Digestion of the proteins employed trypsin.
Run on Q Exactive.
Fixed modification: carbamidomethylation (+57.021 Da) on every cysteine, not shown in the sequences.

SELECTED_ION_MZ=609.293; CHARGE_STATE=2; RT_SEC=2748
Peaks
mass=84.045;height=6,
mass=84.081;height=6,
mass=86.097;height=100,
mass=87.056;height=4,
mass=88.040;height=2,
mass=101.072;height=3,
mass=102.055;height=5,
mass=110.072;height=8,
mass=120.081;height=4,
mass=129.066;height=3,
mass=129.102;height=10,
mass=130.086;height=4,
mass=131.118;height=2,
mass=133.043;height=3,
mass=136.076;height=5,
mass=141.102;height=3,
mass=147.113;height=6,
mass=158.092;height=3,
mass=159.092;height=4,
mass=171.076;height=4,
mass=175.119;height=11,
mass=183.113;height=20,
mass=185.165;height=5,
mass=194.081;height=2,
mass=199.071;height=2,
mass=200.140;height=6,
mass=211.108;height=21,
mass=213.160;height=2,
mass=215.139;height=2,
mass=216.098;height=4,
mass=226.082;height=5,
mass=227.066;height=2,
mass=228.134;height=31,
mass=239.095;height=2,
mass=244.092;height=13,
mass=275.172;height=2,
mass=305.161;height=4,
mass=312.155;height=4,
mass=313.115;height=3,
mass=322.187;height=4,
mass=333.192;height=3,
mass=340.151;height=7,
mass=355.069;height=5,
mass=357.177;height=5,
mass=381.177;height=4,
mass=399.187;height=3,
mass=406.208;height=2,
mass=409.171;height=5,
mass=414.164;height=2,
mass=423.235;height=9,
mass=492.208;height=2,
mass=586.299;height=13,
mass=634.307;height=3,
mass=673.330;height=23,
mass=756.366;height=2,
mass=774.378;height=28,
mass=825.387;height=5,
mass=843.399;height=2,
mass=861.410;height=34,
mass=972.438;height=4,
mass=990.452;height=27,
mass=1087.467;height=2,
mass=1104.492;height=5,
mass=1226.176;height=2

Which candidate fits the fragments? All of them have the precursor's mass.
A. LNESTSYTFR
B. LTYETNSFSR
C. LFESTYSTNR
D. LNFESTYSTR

Choose A, LNESTSYTFR. Compare the matched b and y ions: 11 for A, 3 for B, 2 for C and 5 for D.

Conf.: high
Labelled peaks:
mz,ion
175.12,y1
322.19,y2
423.24,y3
586.30,y4
673.33,y5
774.38,y6
861.41,y7
990.45,y8
1104.49,y9
228.13,b2
357.18,b3
158.09,y1-NH3
305.16,y2-NH3
406.21,y3-NH3
756.37,y6-H2O
843.40,y7-H2O
972.44,y8-H2O
1087.47,y9-NH3
211.11,b2-NH3
340.15,b3-NH3
200.14,a2
216.10,NE-CO internal
226.08,NE-H2O internal
244.09,NE internal
84.05,immonium E-H2O
86.10,immonium L/I
87.06,immonium N
102.06,immonium E
120.08,immonium F
136.08,immonium Y